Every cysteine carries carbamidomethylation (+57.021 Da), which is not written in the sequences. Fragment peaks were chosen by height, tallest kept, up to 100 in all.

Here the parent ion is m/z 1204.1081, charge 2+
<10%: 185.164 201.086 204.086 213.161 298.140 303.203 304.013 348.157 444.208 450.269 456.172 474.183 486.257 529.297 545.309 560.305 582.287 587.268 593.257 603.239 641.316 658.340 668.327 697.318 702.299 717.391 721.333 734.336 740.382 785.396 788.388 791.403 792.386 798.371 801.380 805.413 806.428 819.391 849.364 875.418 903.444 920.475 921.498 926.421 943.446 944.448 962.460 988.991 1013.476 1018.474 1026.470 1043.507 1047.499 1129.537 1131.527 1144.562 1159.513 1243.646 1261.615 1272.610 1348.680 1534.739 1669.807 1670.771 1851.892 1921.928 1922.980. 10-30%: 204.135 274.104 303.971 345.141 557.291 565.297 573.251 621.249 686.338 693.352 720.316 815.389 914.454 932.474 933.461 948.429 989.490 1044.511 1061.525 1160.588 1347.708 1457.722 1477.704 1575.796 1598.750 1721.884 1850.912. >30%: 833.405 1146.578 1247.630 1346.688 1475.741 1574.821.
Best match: IVSGEAEFVEVTPENLQDFVGK
Assignment confidence: 0.99
Not ruled out: n/a
Modified residues: none; Precursor error: +2.6 ppm; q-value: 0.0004; Organism: Bos taurus
Marked peaks: 204.14 -> y2, 303.20 -> y3, 450.27 -> y4, 565.30 -> y5, 693.35 -> y6, 806.43 -> y7, 920.48 -> y8, 1146.58 -> y10, 1247.63 -> y11, 1346.69 -> y12, 1475.74 -> y13, 1574.82 -> y14, 1721.88 -> y15, 1850.91 -> y16, 1921.93 -> y17, 213.16 -> b2, 486.26 -> b5, 557.29 -> b6, 686.34 -> b7, 833.41 -> b8, 932.47 -> b9, 1061.53 -> b10, 1160.59 -> b11, 1261.62 -> b12, 903.44 -> y8-NH3, 1129.54 -> y10-NH3, 1457.72 -> y13-H2O, 668.33 -> b7-H2O, 815.39 -> b8-H2O, 914.45 -> b9-H2O, 1043.51 -> b10-H2O, 185.16 -> a2, 529.30 -> a6, 658.34 -> a7, 805.41 -> a8, 201.09 -> internal EA, 274.10 -> internal SGE, 345.14 -> internal SGEA, 348.16 -> internal AEF, 582.29 -> internal PENLQ, 697.32 -> internal PENLQD

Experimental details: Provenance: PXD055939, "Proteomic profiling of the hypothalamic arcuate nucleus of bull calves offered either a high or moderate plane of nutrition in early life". The sample was obtained from Bos taurus. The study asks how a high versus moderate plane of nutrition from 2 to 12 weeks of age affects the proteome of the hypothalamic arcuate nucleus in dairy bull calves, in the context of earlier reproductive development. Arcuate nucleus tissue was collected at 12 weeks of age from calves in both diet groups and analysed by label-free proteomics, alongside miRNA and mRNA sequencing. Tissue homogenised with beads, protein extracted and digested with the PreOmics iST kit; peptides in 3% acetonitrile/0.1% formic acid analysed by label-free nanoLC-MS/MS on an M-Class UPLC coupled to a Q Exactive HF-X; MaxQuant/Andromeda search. Sample details: material: hypothalamic arcuate nucleus. Protease: trypsin. The data were collected using HCD fragmentation.